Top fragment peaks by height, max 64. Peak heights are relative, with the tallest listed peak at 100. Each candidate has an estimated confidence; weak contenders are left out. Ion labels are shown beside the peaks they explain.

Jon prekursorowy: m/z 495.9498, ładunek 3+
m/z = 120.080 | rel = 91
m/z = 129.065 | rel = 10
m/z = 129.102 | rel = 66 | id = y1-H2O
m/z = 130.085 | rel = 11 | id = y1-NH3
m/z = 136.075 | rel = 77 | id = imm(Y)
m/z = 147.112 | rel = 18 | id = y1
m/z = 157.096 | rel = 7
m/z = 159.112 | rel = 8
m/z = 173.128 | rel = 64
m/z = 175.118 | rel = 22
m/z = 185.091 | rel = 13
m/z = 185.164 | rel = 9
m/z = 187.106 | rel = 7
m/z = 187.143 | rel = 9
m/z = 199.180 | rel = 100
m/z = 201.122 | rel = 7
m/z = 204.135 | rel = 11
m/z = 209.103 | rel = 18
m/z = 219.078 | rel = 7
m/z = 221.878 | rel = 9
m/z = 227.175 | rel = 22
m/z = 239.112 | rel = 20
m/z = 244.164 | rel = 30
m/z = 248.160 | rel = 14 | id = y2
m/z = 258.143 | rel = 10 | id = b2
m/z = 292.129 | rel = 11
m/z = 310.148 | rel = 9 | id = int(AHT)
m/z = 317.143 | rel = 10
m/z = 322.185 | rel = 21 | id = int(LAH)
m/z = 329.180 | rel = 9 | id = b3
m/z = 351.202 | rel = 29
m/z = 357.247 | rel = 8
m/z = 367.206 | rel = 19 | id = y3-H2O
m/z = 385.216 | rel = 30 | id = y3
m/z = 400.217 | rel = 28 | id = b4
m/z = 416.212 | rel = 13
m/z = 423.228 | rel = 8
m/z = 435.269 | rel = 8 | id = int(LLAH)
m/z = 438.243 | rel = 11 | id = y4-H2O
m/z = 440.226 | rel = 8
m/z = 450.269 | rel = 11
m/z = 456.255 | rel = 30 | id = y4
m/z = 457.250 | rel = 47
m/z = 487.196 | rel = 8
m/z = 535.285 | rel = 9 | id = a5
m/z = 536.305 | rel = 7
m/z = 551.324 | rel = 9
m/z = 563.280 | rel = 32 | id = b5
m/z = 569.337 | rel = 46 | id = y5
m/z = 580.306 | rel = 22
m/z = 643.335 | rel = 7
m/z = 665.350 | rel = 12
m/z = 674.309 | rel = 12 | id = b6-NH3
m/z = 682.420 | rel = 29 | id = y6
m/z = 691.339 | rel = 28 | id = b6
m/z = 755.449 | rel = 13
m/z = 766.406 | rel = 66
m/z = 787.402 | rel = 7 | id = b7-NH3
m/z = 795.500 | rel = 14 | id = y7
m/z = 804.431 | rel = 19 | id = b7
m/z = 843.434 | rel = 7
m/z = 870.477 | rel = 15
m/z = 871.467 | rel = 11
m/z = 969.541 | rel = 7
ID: KEAAYQLLLAHTK
Estimated probability: 99%
Mods: none
Calculated mass: 1484.8351 Da
Mass error: -5.1 ppm
Bond coverage: 11 of 12
Protein match: Testis expressed 13B (Tex13b, Q99MW5)
Organism: Mus musculus
Stretches of unproven order: K1-E2
Probably mixed in: SIPSMVDGLKPGQR [z=3] - y1 175.118, b2 201.122, y4 457.250, y7 755.449, y8 870.477, y9 969.541

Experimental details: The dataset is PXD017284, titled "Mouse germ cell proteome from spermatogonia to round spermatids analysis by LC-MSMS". The origin of the sample is Mus musculus. Recorded for this sample: material: male germ cells; fraction: fraction 5. Digestion was done with trypsin. Instrument: Q Exactive HF, HCD.